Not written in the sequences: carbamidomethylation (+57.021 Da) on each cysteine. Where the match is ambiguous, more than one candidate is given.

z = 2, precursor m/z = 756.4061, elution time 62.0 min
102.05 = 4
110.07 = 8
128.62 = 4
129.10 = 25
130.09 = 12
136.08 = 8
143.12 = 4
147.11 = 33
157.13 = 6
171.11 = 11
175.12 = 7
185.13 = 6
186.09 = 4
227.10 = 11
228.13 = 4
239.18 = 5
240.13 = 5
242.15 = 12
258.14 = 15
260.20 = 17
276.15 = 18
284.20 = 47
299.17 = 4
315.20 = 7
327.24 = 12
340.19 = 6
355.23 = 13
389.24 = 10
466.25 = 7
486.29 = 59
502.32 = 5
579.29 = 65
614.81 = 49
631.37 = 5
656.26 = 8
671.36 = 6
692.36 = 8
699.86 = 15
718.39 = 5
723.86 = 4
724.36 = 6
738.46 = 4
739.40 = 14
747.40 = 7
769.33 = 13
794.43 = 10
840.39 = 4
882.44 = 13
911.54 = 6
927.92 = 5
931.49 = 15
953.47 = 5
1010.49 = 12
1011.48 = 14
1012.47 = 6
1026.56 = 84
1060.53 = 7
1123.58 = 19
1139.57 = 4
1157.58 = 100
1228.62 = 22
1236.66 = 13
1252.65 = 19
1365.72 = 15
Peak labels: {"147.11": "y1", "276.15": "y2", "389.24": "y3", "502.32": "y4", "631.37": "y5", "794.43": "y6", "931.49": "y7", "466.25": "y7^2", "1060.53": "y8", "1157.58": "y9", "579.29": "y9^2", "1228.62": "y10", "614.81": "y10^2", "671.36": "y11^2", "699.86": "y12^2", "171.11": "b2", "284.20": "b3", "355.23": "b4", "718.39": "b7", "1010.49": "b9", "1123.58": "b10", "1236.66": "b11", "1365.72": "b12", "129.10": "y1-18", "130.09": "y1-17", "258.14": "y2-18", "1139.57": "y9-18", "143.12": "a2", "327.24": "a4", "747.40": "precursor-18^2", "157.13": "IA-28 internal", "185.13": "IA internal", "227.10": "PE internal", "242.15": "GIA internal", "102.05": "imm E", "110.07": "imm H", "136.08": "imm Y"}
Peptide: LGIAPEHYEIIEK
Probability: 99%
Theoretical neutral mass: 1510.8031 Da; Matched intensity: 65%; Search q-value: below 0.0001; Protein's organism: Bacteroides intestinalis; Observed mass: 1510.798 Da; Residues the ladder does not order: none

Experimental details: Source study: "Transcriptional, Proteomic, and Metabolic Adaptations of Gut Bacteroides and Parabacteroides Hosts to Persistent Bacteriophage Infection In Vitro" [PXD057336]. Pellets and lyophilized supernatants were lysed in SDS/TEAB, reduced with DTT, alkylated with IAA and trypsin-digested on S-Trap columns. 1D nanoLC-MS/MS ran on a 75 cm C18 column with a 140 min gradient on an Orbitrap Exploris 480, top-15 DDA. Proteins were proteolysed with trypsin. MS/MS on Orbitrap Exploris 480, fragmentation by HCD.